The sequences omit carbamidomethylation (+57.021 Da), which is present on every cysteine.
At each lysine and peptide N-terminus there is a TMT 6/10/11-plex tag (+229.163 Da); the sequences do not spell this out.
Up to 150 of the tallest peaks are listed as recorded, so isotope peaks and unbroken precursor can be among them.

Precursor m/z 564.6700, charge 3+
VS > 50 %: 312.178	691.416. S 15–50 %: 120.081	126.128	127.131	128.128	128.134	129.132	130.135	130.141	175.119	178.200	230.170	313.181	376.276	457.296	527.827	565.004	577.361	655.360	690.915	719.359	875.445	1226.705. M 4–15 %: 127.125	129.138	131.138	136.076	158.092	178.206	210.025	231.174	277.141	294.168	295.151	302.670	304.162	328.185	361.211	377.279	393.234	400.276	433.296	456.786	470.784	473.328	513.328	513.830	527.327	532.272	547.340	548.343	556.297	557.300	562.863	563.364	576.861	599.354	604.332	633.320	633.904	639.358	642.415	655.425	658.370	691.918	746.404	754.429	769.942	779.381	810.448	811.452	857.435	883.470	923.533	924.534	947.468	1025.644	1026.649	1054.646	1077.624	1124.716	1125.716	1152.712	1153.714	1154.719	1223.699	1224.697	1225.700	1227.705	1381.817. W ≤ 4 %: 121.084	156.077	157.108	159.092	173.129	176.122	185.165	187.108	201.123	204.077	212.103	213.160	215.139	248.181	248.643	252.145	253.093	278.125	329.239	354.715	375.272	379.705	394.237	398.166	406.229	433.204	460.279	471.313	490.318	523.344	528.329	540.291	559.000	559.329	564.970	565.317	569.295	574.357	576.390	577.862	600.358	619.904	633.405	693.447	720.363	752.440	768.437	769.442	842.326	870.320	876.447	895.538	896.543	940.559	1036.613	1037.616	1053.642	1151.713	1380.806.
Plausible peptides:
* MVRPGGLLVIDHR (prob. 0.99)
PTMs: only the fixed ones
Elemental formula: C72[13C]4H131N22[15N]O18S
Calculated mass: 1690.9868 Da
Mass error: +0.8 ppm
Bond coverage: 8 of 12
From protein: Glycine N-methyltransferase (Gnmt, Q9QXF8)
Observed mass: 1690.988 Da
Cleavage: one end was not made by the enzyme
Peak assignments: 126.128 [reporter ion], 127.125 [reporter ion], 127.131 [reporter ion], 128.128 [reporter ion], 128.134 [reporter ion], 129.132 [reporter ion], 129.138 [reporter ion], 130.135 [reporter ion], 130.141 [reporter ion], 131.138 [reporter ion], 157.108 [y1-H2O], 158.092 [y1-NH3], 175.119 [y1], 176.122 [y1 iso1], 212.103 [internal PGG], 230.170 [whole tag], 231.174 [whole tag iso1], 294.168 [y2-H2O], 295.151 [y2-NH3], 312.178 [y2], 313.181 [y2 iso1], 328.185 [internal VID], 361.211 [b1], 460.279 [b2], 470.784 [b7²⁺], 527.327 [b8²⁺], 540.291 [y4], 576.861 [b9²⁺], 599.354 [b3-NH3], 600.358 [b3-NH3 iso1], 633.405 [b10²⁺], 639.358 [y5], 690.915 [b11²⁺], 752.440 [y6], 810.448 [b6-NH3], 811.452 [b6-NH3 iso1], 923.533 [b7-NH3], 924.534 [b7-NH3 iso1], 940.559 [b7], 1025.644 [a8], 1026.649 [a8 iso1], 1036.613 [b8-NH3], 1053.642 [b8], 1124.716 [a9], 1152.712 [b9]

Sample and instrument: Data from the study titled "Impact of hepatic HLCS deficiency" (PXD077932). Species of origin: Mus musculus. The sample: run type: fraction series; material: liver; genotype: Hlcs floxed; time: 24 h fasted; tmt mix: eGFP-injected control and iCre-injected Hlcs liver knockout; fraction: 10. Digestion of the proteins employed trypsin. Fragmentation by HCD; spectra measured on Orbitrap Fusion Lumos.